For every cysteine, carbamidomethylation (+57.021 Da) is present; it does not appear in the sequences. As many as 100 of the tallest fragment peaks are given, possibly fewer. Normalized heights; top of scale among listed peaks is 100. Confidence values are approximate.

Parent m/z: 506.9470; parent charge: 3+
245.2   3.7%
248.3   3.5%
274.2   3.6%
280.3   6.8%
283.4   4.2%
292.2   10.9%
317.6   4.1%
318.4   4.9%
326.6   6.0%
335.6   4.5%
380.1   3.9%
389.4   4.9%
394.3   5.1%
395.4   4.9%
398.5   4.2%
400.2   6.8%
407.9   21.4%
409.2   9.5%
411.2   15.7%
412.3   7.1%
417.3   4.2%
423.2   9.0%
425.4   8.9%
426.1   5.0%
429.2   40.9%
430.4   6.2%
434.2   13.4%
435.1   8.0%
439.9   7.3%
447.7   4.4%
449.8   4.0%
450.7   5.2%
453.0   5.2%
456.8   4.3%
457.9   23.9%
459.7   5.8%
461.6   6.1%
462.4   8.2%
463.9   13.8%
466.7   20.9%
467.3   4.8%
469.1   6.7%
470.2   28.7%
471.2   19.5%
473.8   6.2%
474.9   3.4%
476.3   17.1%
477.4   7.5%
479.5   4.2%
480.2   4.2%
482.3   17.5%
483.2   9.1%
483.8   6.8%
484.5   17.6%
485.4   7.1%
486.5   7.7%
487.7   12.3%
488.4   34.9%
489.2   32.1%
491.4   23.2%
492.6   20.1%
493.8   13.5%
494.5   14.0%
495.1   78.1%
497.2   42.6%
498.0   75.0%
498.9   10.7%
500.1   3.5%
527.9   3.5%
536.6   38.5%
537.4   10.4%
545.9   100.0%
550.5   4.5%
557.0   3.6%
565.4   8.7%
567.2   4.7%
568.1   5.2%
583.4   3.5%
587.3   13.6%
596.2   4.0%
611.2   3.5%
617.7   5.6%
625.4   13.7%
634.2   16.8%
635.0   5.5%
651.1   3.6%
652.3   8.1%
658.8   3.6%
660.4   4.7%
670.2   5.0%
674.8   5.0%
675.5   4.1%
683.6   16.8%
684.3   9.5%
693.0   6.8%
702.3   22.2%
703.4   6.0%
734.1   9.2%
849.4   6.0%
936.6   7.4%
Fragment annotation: 488.4 is y4+, 587.3 is y5+, 702.3 is y6+, 849.4 is y7+, 425.4 is y7++, 936.6 is y8+, 497.2 is y9++, 545.9 is y10++, 292.2 is b2+, 429.2 is b3+, 670.2 is b6+, 409.2 is b7++, 466.7 is b8++, 634.2 is b11++, 470.2 is y4-H2O+, 411.2 is b3-H2O+, 652.3 is b6-H2O+, 625.4 is b11-H2O++, 684.3 is b12++ or y6-H2O+, 703.4 is y6+ 13C
Shortlist: {"ER[+6.0201]HPGSFDVVHVK[+6.0201]": 0.99}
Modifications: a heavy SILAC label on R2 and a heavy SILAC label on K13 | Elemental formula: C55[13C]12H103N21O19 | Monoisotopic mass: 1517.8142 Da | Mass error: +3.3 ppm | Precursor neutral mass: 1517.819 Da | Order taken from the database: E1-R2, V10-H11, V12-K13

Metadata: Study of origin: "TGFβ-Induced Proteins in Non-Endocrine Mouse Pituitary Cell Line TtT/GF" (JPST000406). The analysed material came from Mus musculus. Recorded for this sample: strain: TtT/GF; material: cultured cells; silac mix: vehicle (light) and SB431542 TGFβ receptor I inhibitor (heavy); fraction: fraction 16. Protease used: trypsin. The peptides were measured on LTQ Orbitrap. Fragments were measured at unit resolution, so match them within 0.5 m/z.